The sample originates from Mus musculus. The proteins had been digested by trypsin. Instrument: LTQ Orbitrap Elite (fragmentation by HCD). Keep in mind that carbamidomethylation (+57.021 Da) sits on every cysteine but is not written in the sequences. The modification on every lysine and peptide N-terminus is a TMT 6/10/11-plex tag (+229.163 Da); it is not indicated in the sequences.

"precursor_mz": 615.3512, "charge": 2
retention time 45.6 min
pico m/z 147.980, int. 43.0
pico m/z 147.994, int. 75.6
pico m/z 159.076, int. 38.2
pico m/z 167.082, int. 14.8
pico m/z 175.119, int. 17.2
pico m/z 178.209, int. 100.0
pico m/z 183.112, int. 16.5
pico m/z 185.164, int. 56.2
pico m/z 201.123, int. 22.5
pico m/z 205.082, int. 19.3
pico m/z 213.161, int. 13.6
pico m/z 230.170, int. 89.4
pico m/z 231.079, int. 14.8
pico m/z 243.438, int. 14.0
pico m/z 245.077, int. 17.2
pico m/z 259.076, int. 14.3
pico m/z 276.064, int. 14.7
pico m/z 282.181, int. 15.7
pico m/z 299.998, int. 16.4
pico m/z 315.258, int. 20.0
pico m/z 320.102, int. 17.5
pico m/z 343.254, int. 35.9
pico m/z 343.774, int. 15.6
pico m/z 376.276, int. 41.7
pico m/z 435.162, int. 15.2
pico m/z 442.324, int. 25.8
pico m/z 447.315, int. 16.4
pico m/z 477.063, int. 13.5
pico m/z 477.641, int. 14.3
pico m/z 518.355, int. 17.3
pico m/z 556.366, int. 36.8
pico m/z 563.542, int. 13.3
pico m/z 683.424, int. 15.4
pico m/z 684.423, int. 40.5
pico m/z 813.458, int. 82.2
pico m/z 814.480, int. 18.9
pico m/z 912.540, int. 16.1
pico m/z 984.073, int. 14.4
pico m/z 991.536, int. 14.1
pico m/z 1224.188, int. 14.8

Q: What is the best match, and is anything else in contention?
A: LVNQEVLAD (confident, 99%)

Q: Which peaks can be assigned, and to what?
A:
y2: 205.082
b1: 343.254
b2: 442.324
b3: 556.366
b4: 684.423
b5: 813.458
b6: 912.540
a1: 315.258
intact tag: 230.170

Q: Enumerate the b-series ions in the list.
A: b1, b2, b3, b4, b5 and b6.

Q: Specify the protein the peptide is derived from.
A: NADH-ubiquinone oxidoreductase 75 kDa subunit, mitochondrial (Ndufs1, Q91VD9), residues 674 to 682.

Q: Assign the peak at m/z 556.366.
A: The signal at m/z 556.366 corresponds to b3, namely the first 3 residues (LVN), charge 1+.